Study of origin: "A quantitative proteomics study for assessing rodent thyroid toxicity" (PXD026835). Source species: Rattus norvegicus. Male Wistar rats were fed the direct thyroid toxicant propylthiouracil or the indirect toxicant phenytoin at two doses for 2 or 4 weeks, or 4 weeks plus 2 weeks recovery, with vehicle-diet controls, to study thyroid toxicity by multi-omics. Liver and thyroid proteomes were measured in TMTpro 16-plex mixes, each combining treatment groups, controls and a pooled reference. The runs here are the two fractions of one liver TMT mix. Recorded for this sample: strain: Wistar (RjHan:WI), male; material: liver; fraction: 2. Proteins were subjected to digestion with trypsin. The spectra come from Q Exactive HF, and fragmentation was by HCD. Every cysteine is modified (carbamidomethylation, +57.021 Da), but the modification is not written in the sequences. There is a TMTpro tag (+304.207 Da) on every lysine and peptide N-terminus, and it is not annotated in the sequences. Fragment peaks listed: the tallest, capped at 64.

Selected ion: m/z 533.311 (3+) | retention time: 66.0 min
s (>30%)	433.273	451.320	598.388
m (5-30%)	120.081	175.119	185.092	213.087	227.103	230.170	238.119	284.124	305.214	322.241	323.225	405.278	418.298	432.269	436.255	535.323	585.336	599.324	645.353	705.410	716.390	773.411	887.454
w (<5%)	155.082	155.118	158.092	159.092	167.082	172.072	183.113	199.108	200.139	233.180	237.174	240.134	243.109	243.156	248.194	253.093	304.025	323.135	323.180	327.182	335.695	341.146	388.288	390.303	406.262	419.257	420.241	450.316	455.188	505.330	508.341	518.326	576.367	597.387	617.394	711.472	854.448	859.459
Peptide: QPDAGNIFK
Match confidence: 0.99
Other contenders: none close
Matched intensity: 65%; Backbone bonds with an ion: 7 of 8; Protein: Regucalcin (Rgn, Q03336); Neutral mass: 1596.911 Da
Marked peaks: 120.081: imm F, 172.072: GN internal, 185.092: PD-CO internal, 213.087: PD internal, 243.109: AGN internal, 284.124: PDA internal, 305.214: whole tag, 341.146: PDAG internal, 405.278: a1+, 433.273: b1+, 451.320: y1+, 455.188: PDAGN internal, 598.388: y2+, 645.353: b3+, 711.472: y3+, 716.390: b4+, 773.411: b5+, 859.459: a6+, 887.454: b6+